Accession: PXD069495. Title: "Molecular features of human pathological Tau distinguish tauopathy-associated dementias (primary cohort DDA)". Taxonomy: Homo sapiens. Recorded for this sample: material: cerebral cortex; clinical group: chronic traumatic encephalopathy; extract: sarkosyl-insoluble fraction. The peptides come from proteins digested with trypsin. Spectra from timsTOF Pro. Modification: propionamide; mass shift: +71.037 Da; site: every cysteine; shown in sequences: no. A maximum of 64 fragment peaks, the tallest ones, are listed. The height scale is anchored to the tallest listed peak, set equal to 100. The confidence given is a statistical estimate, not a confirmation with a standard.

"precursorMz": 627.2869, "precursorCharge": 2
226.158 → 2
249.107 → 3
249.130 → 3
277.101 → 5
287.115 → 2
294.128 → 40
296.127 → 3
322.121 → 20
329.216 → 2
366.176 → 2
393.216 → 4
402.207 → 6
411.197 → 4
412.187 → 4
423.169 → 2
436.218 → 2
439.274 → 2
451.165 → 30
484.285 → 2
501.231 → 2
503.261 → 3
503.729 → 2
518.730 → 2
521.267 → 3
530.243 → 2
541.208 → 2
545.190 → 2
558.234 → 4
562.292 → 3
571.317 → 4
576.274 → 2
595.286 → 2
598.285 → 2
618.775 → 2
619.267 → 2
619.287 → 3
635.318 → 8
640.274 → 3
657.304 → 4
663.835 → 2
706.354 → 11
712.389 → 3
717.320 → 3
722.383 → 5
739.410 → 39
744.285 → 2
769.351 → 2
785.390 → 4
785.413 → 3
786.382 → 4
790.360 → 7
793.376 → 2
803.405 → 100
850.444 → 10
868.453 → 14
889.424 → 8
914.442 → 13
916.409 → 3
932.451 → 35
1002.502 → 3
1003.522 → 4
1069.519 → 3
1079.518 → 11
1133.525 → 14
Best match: CFEPANQM[+15.9949]VK
Estimated probability: 99%
Modifications: oxidation on M8
Molecular formula: C53H84N14O17S2
Calculated mass: 1252.5580 Da
Matched intensity: 72%
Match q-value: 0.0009
Measured neutral mass: 1252.559 Da
Specificity: one end was not made by the enzyme
Order not fixed by the main ion series: N6-Q7, M8-K10
Fragment annotation: a2 294.128, b2 322.121, y3-CH4SO 329.216, y3 393.216, y7^2 402.207, internal PANQ 411.197, a3 423.169, b3 451.165, y4-H2O 503.261, internal PANQM[+15.9949] 558.234, y5-CH4SO 571.317, precursor-CH4SO^2 595.286, precursor-NH3^2 618.775, y5 635.318, internal PANQM[+15.9949]V 657.304, y6 706.354, y7-CH4SO 739.410, y7-NH3 786.382, y7 803.405, y8-CH4SO 868.453, y8-H2O 914.442, y8 932.451, y9 1079.518